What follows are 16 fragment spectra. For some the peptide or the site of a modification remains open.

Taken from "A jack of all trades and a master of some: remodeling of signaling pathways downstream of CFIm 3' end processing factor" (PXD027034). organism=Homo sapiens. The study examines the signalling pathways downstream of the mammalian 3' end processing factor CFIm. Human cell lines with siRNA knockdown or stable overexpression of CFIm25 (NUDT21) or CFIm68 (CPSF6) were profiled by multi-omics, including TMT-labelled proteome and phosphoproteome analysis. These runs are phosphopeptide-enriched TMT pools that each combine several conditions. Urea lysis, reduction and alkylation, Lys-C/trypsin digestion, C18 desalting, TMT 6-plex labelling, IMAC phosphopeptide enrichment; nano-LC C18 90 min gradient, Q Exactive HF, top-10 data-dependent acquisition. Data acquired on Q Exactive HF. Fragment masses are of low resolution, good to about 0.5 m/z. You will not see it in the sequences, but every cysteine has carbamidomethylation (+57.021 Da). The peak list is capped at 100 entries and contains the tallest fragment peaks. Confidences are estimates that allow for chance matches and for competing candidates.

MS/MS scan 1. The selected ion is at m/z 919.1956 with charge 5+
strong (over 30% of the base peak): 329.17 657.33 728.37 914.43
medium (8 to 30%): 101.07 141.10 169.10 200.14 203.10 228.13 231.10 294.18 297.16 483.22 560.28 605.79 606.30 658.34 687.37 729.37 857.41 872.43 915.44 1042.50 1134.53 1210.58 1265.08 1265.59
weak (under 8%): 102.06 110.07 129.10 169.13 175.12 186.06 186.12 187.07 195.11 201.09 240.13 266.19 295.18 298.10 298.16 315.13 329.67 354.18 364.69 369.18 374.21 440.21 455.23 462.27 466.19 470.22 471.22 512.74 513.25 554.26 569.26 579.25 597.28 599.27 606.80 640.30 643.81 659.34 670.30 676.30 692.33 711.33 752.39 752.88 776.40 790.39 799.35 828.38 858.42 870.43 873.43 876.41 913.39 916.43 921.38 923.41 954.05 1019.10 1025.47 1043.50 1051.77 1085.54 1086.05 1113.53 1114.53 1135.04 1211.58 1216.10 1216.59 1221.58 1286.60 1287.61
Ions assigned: none made
Plausible peptides: unknown

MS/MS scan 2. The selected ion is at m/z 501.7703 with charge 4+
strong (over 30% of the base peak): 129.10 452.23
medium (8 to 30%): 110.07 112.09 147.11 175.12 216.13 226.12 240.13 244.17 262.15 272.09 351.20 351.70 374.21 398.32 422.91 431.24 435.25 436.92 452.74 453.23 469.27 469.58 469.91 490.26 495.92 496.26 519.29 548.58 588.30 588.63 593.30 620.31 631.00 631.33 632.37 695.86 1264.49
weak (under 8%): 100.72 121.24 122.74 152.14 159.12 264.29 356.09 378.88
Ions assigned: none made
Plausible peptides: no confident match

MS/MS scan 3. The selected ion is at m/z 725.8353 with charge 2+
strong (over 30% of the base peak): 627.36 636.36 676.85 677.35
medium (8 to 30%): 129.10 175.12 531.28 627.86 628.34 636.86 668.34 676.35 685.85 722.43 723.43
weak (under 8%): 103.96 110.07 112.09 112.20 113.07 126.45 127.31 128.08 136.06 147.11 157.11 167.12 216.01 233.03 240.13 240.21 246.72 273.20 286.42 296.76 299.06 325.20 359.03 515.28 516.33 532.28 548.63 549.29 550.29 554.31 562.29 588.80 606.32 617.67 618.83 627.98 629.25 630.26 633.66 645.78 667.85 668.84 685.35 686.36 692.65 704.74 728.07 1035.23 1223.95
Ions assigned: none made
Plausible peptides: no confident match

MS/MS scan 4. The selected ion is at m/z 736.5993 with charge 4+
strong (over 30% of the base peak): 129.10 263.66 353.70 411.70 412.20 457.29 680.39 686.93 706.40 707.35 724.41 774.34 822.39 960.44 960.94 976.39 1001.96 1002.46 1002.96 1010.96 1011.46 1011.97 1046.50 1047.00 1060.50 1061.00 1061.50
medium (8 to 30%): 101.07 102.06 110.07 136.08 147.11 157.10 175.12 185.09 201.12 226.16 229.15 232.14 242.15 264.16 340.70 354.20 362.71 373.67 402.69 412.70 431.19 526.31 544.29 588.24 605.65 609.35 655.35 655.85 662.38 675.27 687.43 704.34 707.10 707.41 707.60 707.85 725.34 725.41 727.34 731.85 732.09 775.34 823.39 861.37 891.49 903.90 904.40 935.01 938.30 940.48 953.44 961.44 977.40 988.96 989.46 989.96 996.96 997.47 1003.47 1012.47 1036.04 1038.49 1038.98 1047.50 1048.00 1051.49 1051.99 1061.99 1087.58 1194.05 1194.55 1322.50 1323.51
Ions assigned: none made
Plausible peptides: not identified

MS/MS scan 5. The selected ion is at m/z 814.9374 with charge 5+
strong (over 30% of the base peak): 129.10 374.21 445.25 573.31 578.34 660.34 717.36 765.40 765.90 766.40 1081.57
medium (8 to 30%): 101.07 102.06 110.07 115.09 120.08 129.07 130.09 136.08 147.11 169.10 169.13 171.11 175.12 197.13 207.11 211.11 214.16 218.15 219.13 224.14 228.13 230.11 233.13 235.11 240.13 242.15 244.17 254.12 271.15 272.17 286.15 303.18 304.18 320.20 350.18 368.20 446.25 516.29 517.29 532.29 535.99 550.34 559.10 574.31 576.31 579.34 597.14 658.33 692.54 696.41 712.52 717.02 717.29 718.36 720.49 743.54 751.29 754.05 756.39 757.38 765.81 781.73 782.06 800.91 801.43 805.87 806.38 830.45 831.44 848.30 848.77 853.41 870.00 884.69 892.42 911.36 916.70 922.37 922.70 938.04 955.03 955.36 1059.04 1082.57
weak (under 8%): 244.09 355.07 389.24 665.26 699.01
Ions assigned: none made
Plausible peptides: none found

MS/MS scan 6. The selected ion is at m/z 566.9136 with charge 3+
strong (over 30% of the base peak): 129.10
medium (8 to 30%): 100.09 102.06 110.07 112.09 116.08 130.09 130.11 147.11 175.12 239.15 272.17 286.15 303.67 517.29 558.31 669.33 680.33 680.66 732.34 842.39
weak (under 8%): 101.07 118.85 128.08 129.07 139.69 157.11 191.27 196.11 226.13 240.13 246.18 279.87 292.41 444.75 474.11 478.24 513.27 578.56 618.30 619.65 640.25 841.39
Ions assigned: 147.11 [y1], 474.11 [y7²⁺], 640.25 [b9²⁺], 129.10 [y1-H2O], 517.29 [b4-H3PO4], 110.07 [immonium H]
Plausible peptides:
#1 KYRS[+79.9663]HHDQM[+15.9949]ICK, 0.55
#2 KY[+79.9663]RSHHDQM[+15.9949]ICK, 0.40
Protein's organism: Homo sapiens

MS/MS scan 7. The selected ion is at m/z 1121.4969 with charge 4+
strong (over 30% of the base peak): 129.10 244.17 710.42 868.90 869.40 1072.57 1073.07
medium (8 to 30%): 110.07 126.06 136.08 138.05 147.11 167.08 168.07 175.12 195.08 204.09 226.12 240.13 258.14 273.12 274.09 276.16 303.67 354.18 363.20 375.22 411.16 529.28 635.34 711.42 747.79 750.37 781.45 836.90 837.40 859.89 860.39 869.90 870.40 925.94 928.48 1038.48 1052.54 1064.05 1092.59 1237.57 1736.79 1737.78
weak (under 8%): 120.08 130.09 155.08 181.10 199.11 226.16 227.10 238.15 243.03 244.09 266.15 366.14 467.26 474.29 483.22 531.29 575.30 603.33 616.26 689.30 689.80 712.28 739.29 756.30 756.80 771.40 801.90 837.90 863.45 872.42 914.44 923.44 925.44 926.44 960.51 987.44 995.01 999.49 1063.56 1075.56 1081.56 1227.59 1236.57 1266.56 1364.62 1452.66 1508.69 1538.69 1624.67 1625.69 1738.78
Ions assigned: none made
Plausible peptides: no confident match

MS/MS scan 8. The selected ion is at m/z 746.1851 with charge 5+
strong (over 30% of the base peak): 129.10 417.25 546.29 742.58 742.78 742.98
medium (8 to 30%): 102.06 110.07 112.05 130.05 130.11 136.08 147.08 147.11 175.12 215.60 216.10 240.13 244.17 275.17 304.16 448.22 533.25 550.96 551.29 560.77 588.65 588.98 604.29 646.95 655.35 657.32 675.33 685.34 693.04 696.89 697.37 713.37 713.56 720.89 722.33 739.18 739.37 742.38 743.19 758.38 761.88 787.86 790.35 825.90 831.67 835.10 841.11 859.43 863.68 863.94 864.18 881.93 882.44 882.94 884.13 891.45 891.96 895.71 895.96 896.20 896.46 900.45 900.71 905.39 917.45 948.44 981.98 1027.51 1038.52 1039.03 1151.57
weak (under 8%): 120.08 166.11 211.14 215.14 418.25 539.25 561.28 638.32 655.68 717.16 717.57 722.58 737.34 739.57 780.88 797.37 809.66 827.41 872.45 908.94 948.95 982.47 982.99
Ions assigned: none made
Plausible peptides: not identified

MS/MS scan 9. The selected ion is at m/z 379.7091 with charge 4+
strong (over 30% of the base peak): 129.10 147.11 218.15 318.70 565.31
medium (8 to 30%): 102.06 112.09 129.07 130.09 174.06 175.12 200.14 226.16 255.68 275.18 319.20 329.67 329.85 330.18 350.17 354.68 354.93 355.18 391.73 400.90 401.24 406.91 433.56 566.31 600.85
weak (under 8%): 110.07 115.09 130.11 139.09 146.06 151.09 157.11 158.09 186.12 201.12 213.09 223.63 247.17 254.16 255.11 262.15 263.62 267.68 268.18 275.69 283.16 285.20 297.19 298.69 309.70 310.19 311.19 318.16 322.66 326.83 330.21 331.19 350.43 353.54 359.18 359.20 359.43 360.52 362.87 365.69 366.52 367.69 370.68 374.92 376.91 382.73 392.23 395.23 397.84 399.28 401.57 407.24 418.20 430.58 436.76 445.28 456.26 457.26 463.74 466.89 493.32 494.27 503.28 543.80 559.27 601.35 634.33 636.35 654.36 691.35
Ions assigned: 147.11 [y1], 318.70 [y6²⁺], 565.31 [a4], 129.07 [a1 or y1-H2O], 110.07 [immonium H]
Plausible peptides:
#1 RYCISVTVHGPVK, 0.35
#2 RPTYTPPSIMPQK, 0.15

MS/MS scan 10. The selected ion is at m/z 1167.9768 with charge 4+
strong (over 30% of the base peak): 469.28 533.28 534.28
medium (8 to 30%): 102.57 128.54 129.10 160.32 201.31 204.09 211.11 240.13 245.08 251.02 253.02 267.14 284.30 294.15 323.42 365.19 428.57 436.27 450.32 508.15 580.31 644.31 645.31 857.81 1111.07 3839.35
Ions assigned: none made
Plausible peptides: no reliable match

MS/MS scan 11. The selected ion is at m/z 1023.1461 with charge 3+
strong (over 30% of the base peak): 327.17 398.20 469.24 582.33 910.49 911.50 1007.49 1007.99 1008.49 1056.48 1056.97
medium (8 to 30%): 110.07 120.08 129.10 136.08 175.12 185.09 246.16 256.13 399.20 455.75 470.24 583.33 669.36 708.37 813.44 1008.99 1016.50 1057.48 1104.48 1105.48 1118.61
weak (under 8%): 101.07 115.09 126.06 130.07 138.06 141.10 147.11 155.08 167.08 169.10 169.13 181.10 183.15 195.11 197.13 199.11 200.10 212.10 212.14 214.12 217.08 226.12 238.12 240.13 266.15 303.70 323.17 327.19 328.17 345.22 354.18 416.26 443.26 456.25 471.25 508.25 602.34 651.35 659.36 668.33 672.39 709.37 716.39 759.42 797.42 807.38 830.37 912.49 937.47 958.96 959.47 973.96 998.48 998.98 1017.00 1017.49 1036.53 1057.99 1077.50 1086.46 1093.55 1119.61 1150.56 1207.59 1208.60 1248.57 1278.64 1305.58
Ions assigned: none made
Plausible peptides: unknown

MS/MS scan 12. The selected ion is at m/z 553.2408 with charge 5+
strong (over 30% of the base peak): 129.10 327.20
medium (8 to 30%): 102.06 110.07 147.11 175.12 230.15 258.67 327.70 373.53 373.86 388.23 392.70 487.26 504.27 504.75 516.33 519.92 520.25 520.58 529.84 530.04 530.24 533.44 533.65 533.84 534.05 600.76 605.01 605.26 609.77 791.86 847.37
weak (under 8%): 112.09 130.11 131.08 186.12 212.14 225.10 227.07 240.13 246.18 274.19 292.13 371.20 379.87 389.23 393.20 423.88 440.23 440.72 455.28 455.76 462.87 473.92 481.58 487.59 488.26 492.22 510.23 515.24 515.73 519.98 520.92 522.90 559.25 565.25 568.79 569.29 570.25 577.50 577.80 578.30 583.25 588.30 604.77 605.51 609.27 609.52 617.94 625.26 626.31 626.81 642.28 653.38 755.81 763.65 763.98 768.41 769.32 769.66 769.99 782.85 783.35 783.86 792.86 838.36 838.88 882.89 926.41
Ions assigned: none made
Plausible peptides: unidentified

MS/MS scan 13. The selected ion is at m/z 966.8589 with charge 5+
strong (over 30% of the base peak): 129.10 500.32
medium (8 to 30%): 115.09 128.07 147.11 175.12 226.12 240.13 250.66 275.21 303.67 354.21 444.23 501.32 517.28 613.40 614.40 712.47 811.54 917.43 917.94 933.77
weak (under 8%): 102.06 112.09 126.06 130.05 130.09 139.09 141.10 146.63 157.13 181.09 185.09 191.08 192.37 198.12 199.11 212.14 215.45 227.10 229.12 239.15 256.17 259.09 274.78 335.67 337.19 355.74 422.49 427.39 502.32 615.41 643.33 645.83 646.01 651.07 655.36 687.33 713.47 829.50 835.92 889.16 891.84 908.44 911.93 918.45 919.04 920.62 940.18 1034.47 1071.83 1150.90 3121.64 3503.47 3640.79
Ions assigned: none made
Plausible peptides: unidentified

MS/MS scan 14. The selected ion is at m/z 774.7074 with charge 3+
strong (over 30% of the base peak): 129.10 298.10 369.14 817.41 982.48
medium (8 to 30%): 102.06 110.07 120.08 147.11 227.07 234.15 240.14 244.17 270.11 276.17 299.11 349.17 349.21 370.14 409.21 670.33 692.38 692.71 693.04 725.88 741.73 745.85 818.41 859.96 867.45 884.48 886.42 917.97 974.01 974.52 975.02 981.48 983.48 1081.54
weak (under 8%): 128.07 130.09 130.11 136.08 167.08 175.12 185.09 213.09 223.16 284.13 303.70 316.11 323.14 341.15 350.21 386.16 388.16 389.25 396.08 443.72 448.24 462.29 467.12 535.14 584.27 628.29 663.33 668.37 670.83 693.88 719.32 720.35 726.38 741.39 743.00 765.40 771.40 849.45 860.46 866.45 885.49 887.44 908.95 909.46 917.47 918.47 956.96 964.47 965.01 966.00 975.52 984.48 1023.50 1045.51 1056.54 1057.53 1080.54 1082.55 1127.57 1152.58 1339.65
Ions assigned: none made
Plausible peptides: none found

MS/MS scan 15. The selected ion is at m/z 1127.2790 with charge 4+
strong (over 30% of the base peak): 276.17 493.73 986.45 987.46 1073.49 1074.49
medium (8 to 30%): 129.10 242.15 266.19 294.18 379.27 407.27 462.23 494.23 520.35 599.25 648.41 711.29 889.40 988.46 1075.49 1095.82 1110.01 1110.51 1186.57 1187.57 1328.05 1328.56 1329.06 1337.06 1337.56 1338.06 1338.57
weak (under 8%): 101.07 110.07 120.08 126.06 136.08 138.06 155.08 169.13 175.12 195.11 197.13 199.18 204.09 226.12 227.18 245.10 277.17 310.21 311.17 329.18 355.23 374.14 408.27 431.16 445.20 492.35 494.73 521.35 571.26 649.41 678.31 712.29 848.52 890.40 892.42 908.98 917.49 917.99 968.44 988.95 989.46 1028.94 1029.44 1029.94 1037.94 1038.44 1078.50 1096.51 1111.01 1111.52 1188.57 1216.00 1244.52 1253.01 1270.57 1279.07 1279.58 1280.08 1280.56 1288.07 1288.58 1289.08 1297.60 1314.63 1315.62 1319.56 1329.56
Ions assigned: none made
Plausible peptides: no confident match

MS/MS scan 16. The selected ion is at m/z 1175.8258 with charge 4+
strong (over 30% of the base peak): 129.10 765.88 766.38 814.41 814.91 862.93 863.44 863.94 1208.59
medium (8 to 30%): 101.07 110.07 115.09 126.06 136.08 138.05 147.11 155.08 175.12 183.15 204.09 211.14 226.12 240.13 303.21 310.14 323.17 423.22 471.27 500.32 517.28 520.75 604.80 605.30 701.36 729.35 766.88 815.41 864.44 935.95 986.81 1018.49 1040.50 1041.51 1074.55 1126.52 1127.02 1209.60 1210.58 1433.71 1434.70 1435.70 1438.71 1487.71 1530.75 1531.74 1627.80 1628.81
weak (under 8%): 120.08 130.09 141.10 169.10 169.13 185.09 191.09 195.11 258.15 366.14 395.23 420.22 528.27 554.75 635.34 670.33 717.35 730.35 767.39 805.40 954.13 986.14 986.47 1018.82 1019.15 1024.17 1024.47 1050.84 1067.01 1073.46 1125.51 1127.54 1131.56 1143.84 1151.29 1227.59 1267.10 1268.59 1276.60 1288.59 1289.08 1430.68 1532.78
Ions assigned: none made
Plausible peptides: no reliable match